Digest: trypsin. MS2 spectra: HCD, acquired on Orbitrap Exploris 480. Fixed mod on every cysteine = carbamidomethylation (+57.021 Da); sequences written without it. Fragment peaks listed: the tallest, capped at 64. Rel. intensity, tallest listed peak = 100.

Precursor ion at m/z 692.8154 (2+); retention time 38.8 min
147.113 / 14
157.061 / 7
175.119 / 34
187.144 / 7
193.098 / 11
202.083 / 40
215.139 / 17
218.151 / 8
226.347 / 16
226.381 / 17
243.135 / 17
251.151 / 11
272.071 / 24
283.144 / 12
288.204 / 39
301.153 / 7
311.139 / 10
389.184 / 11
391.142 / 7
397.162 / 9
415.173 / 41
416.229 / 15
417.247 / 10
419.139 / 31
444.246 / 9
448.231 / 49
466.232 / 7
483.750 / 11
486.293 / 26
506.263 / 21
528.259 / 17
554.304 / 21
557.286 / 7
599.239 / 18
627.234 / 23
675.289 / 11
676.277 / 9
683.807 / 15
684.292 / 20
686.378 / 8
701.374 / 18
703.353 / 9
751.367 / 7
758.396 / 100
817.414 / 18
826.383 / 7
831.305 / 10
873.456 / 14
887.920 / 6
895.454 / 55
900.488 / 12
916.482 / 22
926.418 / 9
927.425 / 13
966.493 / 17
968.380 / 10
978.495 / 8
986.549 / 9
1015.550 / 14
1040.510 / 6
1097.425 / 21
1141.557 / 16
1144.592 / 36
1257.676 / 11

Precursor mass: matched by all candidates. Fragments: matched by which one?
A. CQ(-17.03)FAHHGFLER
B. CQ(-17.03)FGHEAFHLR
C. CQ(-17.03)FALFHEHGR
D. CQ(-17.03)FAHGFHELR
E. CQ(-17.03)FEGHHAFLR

It is D, CQ(-17.03)FAHGFHELR. Match counts for b and y ions: 12 for A, 8 for B, 8 for C, 16 for D and 8 for E.

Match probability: 0.90
Ion assignments:
y1+: 175.119
internal EL-CO: 215.139
internal EL: 243.135
b2+: 272.071
y2+: 288.204
a3+: 391.142
y3+: 417.247
b3+: 419.139
y7++: 448.231
y8++: 483.750
y4+: 554.304
y9++: 557.286
a5+: 599.239
b5+: 627.234
precursor-H2O++: 683.807
y5+: 701.374
y6+: 758.396
y7+: 895.454
y8+: 966.493
b8+: 968.380
b9+: 1097.425